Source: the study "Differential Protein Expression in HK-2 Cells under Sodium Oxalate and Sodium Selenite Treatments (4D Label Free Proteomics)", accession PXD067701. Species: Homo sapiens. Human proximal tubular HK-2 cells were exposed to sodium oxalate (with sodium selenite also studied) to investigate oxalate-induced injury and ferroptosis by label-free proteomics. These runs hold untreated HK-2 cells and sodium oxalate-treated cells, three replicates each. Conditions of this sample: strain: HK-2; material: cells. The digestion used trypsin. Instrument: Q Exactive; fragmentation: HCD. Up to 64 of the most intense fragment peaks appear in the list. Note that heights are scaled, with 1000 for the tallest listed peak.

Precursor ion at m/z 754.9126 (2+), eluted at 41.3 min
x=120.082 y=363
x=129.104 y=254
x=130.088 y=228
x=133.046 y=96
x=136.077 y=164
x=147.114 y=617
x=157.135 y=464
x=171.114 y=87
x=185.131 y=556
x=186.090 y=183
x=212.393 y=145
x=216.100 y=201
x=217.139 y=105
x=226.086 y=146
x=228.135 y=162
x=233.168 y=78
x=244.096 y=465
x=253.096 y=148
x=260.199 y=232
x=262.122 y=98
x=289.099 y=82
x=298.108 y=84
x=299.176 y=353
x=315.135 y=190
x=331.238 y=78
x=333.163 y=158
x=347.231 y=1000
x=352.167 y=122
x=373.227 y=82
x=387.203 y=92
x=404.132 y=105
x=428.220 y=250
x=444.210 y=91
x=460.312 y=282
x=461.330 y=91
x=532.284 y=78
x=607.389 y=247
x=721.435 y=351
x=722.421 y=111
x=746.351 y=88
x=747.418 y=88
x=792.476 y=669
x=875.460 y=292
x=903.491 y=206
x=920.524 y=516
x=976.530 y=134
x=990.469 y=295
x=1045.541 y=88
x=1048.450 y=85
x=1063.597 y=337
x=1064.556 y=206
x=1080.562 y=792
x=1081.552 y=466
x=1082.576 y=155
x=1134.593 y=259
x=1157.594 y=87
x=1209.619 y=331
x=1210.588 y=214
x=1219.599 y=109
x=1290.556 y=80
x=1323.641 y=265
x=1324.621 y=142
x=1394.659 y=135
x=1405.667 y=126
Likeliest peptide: LGGFASTQDTTVALK (99%)
Elemental formula: C66H109N17O23 | Calculated monoisotopic mass: 1507.7882 Da | Share of listed intensity explained: 18% | Protein: CD109 antigen (CD109, Q6YHK3) | Taxon: Homo sapiens | Observed mass: 1507.811 Da | Peptide ends: one end was not made by the enzyme
Peak assignments: immonium F 120.08 | y1-H2O 129.10 | y1-NH3 130.09 | y1 147.11 | b2 171.11 | b3 228.14 | y2 260.20 | y3 331.24 | y10^2 532.28 | y7 747.42 | y9 976.53 | y10-H2O 1045.54 | y11 1134.59